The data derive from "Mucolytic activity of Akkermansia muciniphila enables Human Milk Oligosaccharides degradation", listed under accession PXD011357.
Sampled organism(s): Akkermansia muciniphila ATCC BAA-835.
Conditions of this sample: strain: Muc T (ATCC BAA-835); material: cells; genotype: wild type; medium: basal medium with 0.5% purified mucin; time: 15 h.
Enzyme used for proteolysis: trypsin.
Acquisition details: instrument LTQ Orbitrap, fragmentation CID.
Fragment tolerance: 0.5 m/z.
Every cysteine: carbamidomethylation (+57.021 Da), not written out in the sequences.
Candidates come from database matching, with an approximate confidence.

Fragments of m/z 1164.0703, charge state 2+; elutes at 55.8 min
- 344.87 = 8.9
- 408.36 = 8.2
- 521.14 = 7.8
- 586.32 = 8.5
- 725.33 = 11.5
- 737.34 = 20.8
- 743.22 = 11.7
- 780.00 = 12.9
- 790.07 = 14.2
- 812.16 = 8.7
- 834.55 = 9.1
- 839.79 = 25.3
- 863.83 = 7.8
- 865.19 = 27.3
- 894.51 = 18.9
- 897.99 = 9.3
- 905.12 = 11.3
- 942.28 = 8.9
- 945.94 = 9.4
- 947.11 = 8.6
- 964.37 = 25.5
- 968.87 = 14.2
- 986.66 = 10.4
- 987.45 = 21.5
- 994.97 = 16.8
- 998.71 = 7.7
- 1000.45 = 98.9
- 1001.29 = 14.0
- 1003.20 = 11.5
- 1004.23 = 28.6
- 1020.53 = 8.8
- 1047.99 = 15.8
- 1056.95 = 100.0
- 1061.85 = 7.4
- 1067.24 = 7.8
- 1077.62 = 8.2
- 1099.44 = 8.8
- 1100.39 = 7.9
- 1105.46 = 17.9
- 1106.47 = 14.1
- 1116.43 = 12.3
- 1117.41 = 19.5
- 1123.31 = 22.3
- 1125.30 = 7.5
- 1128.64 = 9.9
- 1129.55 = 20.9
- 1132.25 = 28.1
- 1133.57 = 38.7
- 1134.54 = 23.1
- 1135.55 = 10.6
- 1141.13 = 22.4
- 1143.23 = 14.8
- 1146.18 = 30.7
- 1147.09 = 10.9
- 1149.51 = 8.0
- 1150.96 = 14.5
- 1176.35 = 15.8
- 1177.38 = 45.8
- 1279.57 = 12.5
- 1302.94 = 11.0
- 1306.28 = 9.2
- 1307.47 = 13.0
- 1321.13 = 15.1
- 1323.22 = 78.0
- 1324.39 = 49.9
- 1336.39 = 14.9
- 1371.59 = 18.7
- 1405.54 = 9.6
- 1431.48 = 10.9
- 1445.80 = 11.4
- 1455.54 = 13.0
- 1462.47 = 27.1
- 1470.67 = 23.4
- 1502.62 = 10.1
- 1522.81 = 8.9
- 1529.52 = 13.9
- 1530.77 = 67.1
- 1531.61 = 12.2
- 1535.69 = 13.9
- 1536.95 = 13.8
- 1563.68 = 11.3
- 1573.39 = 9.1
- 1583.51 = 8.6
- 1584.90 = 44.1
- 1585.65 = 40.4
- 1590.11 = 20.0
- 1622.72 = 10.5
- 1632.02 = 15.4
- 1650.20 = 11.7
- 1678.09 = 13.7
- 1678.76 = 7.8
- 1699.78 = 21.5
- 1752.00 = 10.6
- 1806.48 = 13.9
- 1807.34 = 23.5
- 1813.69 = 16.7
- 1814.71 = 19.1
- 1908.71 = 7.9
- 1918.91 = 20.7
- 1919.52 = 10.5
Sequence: TILWNDGGFFPDVQSELFNK
Probability: 0.99
Mods: none
Elemental formula: C109H155N25O32
Theoretical neutral mass: 2326.1270 Da
Mass error: -0.4 ppm
Intensity explained: 35%
Cleavages seen: 12 of 19
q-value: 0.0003
Protein match: Rad50/SbcC-type AAA domain-containing protein (Amuc_0328, B2UMW2)
Protein positions: 192-211
Neutral mass: 2326.126 Da
Identified fragments:
| m/z | ion |
|---|---|
| 521.14 | y_4 |
| 725.33 | b_6-H2O |
| 737.34 | y_6 |
| 743.22 | b_6 |
| 865.19 | y_7 |
| 964.37 | y_8 |
| 987.45 | b_9-NH3 |
| 1000.45 | y_17^2 |
| 1004.23 | b_9 |
| 1056.95 | y_18^2 |
| 1176.35 | y_10 |
| 1323.22 | y_11 |
| 1324.39 | y_11 isotope |
| 1462.47 | b_13 |
| 1470.67 | y_12 |
| 1584.90 | y_14 |
| 1699.78 | y_15 |
| 1813.69 | y_16 |
| 1814.71 | y_16 isotope |